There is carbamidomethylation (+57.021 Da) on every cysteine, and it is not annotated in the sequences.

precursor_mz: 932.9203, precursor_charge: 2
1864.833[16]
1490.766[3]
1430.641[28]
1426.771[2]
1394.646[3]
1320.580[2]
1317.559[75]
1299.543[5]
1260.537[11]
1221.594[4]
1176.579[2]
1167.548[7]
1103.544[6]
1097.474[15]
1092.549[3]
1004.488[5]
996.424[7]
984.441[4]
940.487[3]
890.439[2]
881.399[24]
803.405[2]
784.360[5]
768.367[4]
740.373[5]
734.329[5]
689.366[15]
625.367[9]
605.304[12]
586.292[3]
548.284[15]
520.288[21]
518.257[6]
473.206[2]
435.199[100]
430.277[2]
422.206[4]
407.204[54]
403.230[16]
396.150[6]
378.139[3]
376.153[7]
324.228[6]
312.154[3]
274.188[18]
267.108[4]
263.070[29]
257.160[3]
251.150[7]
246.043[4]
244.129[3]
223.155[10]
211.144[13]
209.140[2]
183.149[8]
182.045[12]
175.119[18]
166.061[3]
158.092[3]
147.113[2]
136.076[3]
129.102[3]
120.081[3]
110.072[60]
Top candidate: (-17.03)-QSVHIGYTDFSEDEVR, high, 99%
Molecular formula: C81H117N21O30 | Monoisotopic mass: 1863.8275 Da | Cleavages seen: 12 of 15
Labelled peaks: H immonium at 110.072 | F immonium at 120.081 | Y immonium at 136.076 | y1-NH3 at 158.092 | y1 at 175.119 | b2-NH3 at 182.045 | HI-CO internal at 223.155 | HI internal at 251.150 | y2-NH3 at 257.160 | y2 at 274.188 | y3 at 403.230 | a4 at 407.204 | b4 at 435.199 | y4 at 518.257 | a5 at 520.288 | b5 at 548.284 | b6 at 605.304 | y6 at 734.329 | a7 at 740.373 | b7 at 768.367 | y13(2+) at 784.360 | y7 at 881.399 | b9 at 984.441 | y8 at 996.424 | y9 at 1097.474 | y10 at 1260.537 | y11-H2O at 1299.543 | y11 at 1317.559 | y12 at 1430.641 | precursor at 1864.833

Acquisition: Species in the dataset: Spodoptera frugiperda and Trichoplusia ni. Protein digestion was performed with trypsin. Charge deconvolution was applied to those fragments whose charge was readable.